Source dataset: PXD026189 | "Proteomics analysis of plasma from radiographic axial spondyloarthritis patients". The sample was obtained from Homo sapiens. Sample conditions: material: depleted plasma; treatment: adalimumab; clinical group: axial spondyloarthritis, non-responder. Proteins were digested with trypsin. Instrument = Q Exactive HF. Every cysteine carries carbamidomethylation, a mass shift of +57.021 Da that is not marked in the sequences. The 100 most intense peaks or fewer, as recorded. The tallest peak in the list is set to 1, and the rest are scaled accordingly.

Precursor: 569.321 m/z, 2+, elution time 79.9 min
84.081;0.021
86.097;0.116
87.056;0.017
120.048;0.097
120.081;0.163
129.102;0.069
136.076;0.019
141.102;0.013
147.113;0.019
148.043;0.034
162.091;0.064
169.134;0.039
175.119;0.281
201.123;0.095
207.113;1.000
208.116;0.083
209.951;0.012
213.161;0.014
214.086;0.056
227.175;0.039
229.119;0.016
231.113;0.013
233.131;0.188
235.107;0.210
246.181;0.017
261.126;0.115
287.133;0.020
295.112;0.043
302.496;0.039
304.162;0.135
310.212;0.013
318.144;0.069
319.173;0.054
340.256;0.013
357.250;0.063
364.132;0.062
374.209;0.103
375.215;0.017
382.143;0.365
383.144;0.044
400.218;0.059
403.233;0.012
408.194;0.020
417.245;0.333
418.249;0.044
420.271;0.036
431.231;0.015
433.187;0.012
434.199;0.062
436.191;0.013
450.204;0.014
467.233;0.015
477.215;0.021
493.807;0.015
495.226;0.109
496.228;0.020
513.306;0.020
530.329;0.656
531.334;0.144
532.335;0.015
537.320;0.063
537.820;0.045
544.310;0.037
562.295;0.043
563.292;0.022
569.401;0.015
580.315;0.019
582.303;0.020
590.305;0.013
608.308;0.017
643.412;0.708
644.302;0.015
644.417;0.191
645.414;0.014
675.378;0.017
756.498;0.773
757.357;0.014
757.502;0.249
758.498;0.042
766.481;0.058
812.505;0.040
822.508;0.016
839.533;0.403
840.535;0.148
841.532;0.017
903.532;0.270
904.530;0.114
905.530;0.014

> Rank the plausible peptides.
SFM[Oxidation]LLILER - 99%

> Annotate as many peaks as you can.
86.097 immonium L/I, 120.081 immonium F, 175.119 y1+, 207.113 a2+, 208.116 a2+ isotope, 227.175 LL internal, 233.131 M[Oxidation]L-CO internal, 235.107 b2+, 261.126 M[Oxidation]L internal, 287.133 y2-NH3+, 295.112 FM[Oxidation] internal, 304.162 y2+, 318.144 b3-CH4SO+, 364.132 b3-H2O+, 374.209 M[Oxidation]LL internal, 375.215 M[Oxidation]LL internal isotope, 382.143 b3+, 383.144 b3+ isotope, 400.218 y3-NH3+, 408.194 FM[Oxidation]L internal, 417.245 y3+, 418.249 y3+ isotope, 431.231 b4-CH4SO+, 467.233 a4+, 477.215 b4-H2O+, 495.226 b4+, 496.228 b4+ isotope, 513.306 y4-NH3+, 530.329 y4+, 531.334 y4+ isotope, 532.335 y4+ 2nd isotope, 537.320 prec-CH4SO++, 537.820 prec-CH4SO++ isotope, 544.310 b5-CH4SO+, 580.315 a5+, 590.305 b5-H2O+, 608.308 b5+, 643.412 y5+, 644.417 y5+ isotope, 645.414 y5+ 2nd isotope, 756.498 y6+, 757.502 y6+ isotope, 758.498 y6+ 2nd isotope, 839.533 y7-CH4SO+, 840.535 y7-CH4SO+ isotope, 841.532 y7-CH4SO+ 2nd isotope, 903.532 y7+, 904.530 y7+ isotope, 905.530 y7+ 2nd isotope

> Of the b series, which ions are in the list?
b2, b3, b4 and b5.

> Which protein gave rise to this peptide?
Thyroxine-binding globulin (SERPINA7, P05543), residues 390 to 398.

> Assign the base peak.
The signal at m/z 207.113 corresponds to a2+, namely the first 2 residues (SF), charge 1+, minus CO.

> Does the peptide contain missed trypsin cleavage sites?
No, none.